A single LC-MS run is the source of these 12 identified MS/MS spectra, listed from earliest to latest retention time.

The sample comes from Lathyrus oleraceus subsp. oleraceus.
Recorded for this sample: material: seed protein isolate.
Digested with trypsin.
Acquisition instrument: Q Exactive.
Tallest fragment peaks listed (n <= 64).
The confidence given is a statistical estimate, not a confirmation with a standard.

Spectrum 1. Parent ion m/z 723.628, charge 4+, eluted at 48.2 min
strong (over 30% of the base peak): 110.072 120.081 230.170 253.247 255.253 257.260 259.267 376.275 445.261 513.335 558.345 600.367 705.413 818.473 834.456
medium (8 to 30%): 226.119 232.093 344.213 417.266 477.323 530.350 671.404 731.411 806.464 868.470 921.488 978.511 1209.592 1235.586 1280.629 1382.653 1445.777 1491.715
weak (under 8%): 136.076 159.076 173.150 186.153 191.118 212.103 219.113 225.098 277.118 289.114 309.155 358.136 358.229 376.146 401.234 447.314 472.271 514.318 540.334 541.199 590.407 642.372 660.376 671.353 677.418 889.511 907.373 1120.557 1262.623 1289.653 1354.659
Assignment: [TMT6plex]-TLDTAHHDDFHQPNFPGAAITK[TMT6plex]
P(correct): 90%
Alternatives: none
Share of listed intensity explained: 27% | Bonds covered: 9 of 21
Fragment assignments: imm H = 110.072, imm F = 120.081, internal PGA = 226.119, tag ion = 230.170, y5-NH3++ = 358.229, y1 = 376.275, y2 = 477.323, y3 = 590.407, b4 = 660.376, b5 = 731.411, b6 = 868.470, b8 = 1120.557, b9 = 1235.586, a10 = 1354.659, b10 = 1382.653

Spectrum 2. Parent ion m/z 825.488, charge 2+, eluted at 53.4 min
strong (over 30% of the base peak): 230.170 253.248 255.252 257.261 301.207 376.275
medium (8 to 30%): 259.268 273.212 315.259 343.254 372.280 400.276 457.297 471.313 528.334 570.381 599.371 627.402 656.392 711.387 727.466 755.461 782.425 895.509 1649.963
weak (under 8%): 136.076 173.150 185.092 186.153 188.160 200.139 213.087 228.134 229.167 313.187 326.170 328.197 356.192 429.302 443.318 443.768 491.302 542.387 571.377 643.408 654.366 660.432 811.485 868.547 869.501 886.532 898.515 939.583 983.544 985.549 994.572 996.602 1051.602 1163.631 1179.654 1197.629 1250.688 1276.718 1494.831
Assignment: [TMT6plex]-AVAGAGVLAGYDK[TMT6plex]
P(correct): 99%
Alternatives: none
Share of listed intensity explained: 50% | Bonds covered: 12 of 12
Fragment assignments: imm Y = 136.076, internal VAG = 228.134, tag ion = 230.170, a1 = 273.212, b1 = 301.207, a2 = 372.280, y1 = 376.275, b2 = 400.276, a3 = 443.318, b3 = 471.313, y2 = 491.302, b4 = 528.334, a5 = 571.377, b5 = 599.371, y3 = 654.366, b6 = 656.392, y4 = 711.387, a7 = 727.466, b7 = 755.461, y5 = 782.425, b8 = 868.547, y6 = 895.509, b9 = 939.583, y7 = 994.572, b10 = 996.602, y8 = 1051.602, y10 = 1179.654, y11 = 1250.688, precursor = 1649.963

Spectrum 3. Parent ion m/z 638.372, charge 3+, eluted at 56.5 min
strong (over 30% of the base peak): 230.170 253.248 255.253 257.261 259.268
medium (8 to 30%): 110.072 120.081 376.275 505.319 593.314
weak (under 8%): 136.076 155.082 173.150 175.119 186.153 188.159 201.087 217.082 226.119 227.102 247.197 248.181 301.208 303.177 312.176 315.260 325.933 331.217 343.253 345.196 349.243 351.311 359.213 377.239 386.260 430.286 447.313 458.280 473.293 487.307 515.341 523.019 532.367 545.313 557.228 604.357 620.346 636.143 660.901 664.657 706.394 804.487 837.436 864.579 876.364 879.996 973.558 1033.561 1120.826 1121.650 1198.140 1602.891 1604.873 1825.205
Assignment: [TMT6plex]-FTDLMVK[TMT6plex]DEK[TMT6plex]
P(correct): 90%
Alternatives: none
Share of listed intensity explained: 24% | Bonds covered: 7 of 9
Fragment assignments: imm F = 120.081, tag ion = 230.170, a1 = 349.243, y1 = 376.275, b1 = 377.239, y2-H2O = 487.307, y2 = 505.319, b3 = 593.314, y6++ = 604.357, y3 = 620.346, y7++ = 660.901, b4 = 706.394, b5 = 837.436

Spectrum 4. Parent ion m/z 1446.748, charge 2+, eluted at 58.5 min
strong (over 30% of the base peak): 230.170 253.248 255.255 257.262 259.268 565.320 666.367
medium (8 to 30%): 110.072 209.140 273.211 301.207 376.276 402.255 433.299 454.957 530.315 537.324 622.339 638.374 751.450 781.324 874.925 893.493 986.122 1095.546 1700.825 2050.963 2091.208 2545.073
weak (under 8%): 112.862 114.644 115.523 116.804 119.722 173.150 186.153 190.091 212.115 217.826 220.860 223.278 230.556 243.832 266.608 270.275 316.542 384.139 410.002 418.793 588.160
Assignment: [TMT6plex]-ATYTLNSDGTVHVLNETWNNGK[TMT6plex]
P(correct): 90%
Alternatives: none
Share of listed intensity explained: 36% | Bonds covered: 8 of 21
Fragment assignments: imm H = 110.072, tag ion = 230.170, a1 = 273.211, b1 = 301.207, y1 = 376.276, b2 = 402.255, y2 = 433.299, y3-NH3 = 530.315, a3 = 537.324, b3 = 565.320, a4 = 638.374, b4 = 666.367, b6 = 893.493, b8 = 1095.546

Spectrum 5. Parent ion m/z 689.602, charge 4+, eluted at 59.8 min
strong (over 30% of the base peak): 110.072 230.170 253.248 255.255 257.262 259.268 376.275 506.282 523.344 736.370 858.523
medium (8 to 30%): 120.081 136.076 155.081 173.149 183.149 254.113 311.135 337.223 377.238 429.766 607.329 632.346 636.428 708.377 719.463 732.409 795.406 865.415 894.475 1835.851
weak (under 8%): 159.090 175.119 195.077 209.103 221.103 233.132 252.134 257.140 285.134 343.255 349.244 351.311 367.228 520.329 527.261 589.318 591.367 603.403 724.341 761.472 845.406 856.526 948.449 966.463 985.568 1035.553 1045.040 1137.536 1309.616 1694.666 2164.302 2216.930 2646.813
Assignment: [TMT6plex]-FETEETNGTAHFLEHM[Oxidation]IFK[TMT6plex]
P(correct): 99%
Alternatives: none
Share of listed intensity explained: 46% | Bonds covered: 12 of 18
Fragment assignments: imm H = 110.072, imm F = 120.081, tag ion = 230.170, a1 = 349.244, y1 = 376.275, b1 = 377.238, b2 = 506.282, y2 = 523.344, internal HFLE = 527.261, b3-H2O = 589.318, b3 = 607.329, y3 = 636.428, a4 = 708.377, y4-CH4SO = 719.463, b4 = 736.370, b13-NH3++ = 845.406, y5-CH4SO = 856.526, b5 = 865.415, b6-H2O = 948.449, b6 = 966.463, y6-CH4SO = 985.568, b8 = 1137.536, b10 = 1309.616, b14 = 1835.851

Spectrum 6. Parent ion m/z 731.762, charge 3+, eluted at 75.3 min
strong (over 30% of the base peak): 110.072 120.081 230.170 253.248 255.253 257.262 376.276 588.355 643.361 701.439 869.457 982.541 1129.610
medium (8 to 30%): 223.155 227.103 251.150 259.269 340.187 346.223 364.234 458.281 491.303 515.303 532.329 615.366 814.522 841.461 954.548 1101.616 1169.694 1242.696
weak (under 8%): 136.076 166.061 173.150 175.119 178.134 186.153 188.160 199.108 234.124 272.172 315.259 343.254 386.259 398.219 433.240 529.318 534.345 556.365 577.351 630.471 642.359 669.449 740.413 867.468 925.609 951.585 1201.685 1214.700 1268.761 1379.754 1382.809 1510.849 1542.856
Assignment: [TMT6plex]-LDGQPELFIHIIPDK[TMT6plex]
P(correct): 99%
Alternatives: none
Share of listed intensity explained: 74% | Bonds covered: 14 of 14
Fragment assignments: imm H = 110.072, imm F = 120.081, internal PE-CO = 199.108, internal IH-CO = 223.155, internal PE = 227.103, tag ion = 230.170, internal IH = 251.150, a1 = 315.259, internal PEL = 340.187, b1 = 343.254, internal IHI = 364.234, y1 = 376.276, internal FIH = 398.219, b2 = 458.281, y2 = 491.303, b3 = 515.303, y3 = 588.355, a4 = 615.366, b4 = 643.361, y4 = 701.439, b5 = 740.413, y5 = 814.522, a6 = 841.461, b6 = 869.457, y6 = 951.585, a7 = 954.548, b7 = 982.541, a8 = 1101.616, b8 = 1129.610, a9 = 1214.700, b9 = 1242.696, b10 = 1379.754

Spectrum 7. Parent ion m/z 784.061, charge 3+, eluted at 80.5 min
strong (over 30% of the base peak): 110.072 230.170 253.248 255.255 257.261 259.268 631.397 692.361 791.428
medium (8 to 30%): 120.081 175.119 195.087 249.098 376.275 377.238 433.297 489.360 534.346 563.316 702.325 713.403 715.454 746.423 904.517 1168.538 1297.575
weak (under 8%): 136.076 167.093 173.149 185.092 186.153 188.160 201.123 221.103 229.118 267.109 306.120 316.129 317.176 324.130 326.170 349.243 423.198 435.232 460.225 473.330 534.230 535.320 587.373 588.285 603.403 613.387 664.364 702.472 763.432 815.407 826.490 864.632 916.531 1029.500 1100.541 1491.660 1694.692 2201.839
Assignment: [+229.1629]-FWEVIC[+45.9877]DEHGIDPTGK[+229.1629]
P(correct): 90%
Alternatives: none
Fragment assignments: imm H = 110.072, imm F = 120.081, internal HG-CO = 167.093, internal HG = 195.087, internal EV-CO = 201.123, internal EV = 229.118, tag ion = 230.170, internal EH-H2O = 249.098, internal EH = 267.109, internal EHG-H2O = 306.120, internal WE = 316.129, internal EHG = 324.130, internal IDP = 326.170, a1 = 349.243, y1 = 376.275, b1 = 377.238, internal HGID = 423.198, y2 = 433.297, y3 = 534.346, a2 = 535.320, b2 = 563.316, y4-H2O = 613.387, y4 = 631.397, a3 = 664.364, b3 = 692.361, y5 = 746.423, a4 = 763.432, b4 = 791.428, b5 = 904.517, y7 = 916.531, b7 = 1168.538, b8 = 1297.575, b10 = 1491.660

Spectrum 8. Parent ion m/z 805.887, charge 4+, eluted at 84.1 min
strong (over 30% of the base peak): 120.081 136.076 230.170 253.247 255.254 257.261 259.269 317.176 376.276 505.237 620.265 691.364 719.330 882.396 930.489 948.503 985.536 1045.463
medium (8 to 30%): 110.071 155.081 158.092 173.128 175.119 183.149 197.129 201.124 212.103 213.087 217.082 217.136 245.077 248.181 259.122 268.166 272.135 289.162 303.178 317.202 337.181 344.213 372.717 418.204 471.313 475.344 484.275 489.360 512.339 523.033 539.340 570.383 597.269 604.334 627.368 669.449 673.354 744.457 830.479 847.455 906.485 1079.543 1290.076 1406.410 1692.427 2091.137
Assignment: [TMT6plex]-GM[Oxidation]GLSVGTMIAGWDETGPGLYYVDSEGGR
P(correct): 90%
Alternatives: none
Share of listed intensity explained: 45% | Bonds covered: 13 of 28
Fragment assignments: imm Y = 136.076, y1-NH3 = 158.092, y1 = 175.119, internal GPG = 212.103, tag ion = 230.170, internal PGL = 268.166, y3-NH3 = 272.135, y3 = 289.162, y4 = 418.204, y5 = 505.237, b4 = 604.334, y6 = 620.265, b5-CH4SO = 627.368, b5-H2O = 673.354, b5 = 691.364, y7 = 719.330, b7 = 847.455, y8 = 882.396, b8-H2O = 930.489, b8 = 948.503, y9 = 1045.463, b9 = 1079.543

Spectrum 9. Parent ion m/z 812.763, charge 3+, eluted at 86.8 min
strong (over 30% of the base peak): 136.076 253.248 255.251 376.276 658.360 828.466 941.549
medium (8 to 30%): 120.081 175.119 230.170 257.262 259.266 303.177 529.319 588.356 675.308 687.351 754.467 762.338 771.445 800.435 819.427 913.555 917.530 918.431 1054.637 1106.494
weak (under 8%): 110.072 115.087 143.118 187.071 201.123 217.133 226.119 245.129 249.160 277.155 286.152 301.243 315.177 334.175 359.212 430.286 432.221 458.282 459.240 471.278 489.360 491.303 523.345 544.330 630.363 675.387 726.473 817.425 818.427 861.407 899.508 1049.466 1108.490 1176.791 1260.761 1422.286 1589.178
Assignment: [TMT6plex]-EVAELGLLYLGMGVSGGEEGAR
P(correct): 99%
Alternatives: none
Share of listed intensity explained: 54% | Bonds covered: 17 of 21
Fragment assignments: imm Y = 136.076, y1 = 175.119, internal GE = 187.071, tag ion = 230.170, internal LY-CO = 249.160, internal LY = 277.155, y3-NH3 = 286.152, y3 = 303.177, internal YLG = 334.175, b1 = 359.212, a2 = 430.286, y4 = 432.221, b2 = 458.282, b3 = 529.319, a4 = 630.363, b4 = 658.360, y7 = 675.308, y8 = 762.338, b5 = 771.445, b6 = 828.466, y9 = 861.407, a7 = 913.555, y10 = 918.431, b7 = 941.549, y11 = 1049.466, b8 = 1054.637, y12 = 1106.494

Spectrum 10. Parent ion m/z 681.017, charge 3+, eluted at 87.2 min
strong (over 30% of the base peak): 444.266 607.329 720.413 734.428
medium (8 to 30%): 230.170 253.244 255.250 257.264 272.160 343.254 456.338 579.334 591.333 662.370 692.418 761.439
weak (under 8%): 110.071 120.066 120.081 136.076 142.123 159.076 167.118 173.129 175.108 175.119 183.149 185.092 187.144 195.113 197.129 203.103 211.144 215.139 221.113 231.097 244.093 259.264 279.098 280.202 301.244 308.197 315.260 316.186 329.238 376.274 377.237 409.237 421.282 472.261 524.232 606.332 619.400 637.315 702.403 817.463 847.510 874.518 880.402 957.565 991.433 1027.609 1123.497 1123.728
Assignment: [+229.1629]-LIYDLADQGGELC[+45.9877]SLR
P(correct): 90%
Alternatives: none
Fragment assignments: imm Y = 136.076, y1 = 175.119, tag ion = 230.170, a1 = 315.260, b1 = 343.254, b2 = 456.338, y4 = 524.232, b3 = 619.400, y5 = 637.315, b4 = 734.428, b5 = 847.510, y8 = 880.402, y9-NH3 = 991.433

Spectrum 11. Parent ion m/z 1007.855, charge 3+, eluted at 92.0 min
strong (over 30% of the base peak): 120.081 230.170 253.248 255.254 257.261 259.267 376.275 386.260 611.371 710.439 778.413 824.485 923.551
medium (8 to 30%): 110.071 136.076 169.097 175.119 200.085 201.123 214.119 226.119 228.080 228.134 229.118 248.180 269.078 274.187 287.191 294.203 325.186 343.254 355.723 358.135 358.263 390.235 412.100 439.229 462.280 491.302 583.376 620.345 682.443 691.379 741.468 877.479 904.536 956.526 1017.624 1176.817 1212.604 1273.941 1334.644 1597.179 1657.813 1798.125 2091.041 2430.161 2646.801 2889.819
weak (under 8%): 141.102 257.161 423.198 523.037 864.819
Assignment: [+229.1629]-GVPQVNVC[+45.9877]FDIDANGILNVSAEDK[+229.1629]
P(correct): 90%
Alternatives: none
Fragment assignments: imm F = 120.081, internal DI-CO = 201.123, internal VN = 214.119, internal PQ = 226.119, internal QV = 228.134, internal DI = 229.118, tag ion = 230.170, b1 = 287.191, internal VPQ = 325.186, internal DANG = 358.135, a2 = 358.263, y1 = 376.275, b2 = 386.260, internal C[+45.9877]FD = 412.100, internal PQVN = 439.229, y2 = 491.302, a4 = 583.376, b4 = 611.371, y3 = 620.345, a5 = 682.443, y4 = 691.379, b5 = 710.439, y5 = 778.413, b6 = 824.485, y6 = 877.479, b7 = 923.551, b10 = 1334.644

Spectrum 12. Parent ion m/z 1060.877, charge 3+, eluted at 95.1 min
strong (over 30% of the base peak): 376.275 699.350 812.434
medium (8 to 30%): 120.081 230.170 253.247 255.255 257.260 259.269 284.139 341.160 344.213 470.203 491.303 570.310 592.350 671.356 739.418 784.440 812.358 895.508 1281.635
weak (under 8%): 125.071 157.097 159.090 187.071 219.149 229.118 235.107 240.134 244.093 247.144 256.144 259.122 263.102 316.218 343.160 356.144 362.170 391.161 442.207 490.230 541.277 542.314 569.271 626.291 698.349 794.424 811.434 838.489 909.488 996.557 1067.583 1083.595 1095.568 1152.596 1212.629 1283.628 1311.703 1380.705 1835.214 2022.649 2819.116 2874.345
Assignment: [TMT6plex]-NPEEIPWGEVGADFVVESTGVFTDK[TMT6plex]
P(correct): 99%
Alternatives: none
Share of listed intensity explained: 83% | Bonds covered: 19 of 24
Fragment assignments: imm F = 120.081, internal VG = 157.097, imm W = 159.090, internal GE = 187.071, internal FV-CO = 219.149, internal EV = 229.118, tag ion = 230.170, internal DF-CO = 235.107, internal GAD = 244.093, internal FV = 247.144, internal PW-CO = 256.144, internal DF = 263.102, internal PW = 284.139, a1 = 316.218, internal PWG = 341.160, internal GEVG = 343.160, b1 = 344.213, internal PEE = 356.144, internal DFV = 362.170, y1 = 376.275, internal GADF = 391.161, internal PWGE = 470.203, y2 = 491.303, a3 = 542.314, internal PWGEV = 569.271, b3 = 570.310, y3 = 592.350, internal PWGEVG = 626.291, a4 = 671.356, b4 = 699.350, y4 = 739.418, a5 = 784.440, b5-H2O = 794.424, b5 = 812.434, y5 = 838.489, y6 = 895.508, b6 = 909.488, y7 = 996.557, y8 = 1083.595, b7 = 1095.568, b8 = 1152.596, y9 = 1212.629, b9 = 1281.635, y10 = 1311.703, b10 = 1380.705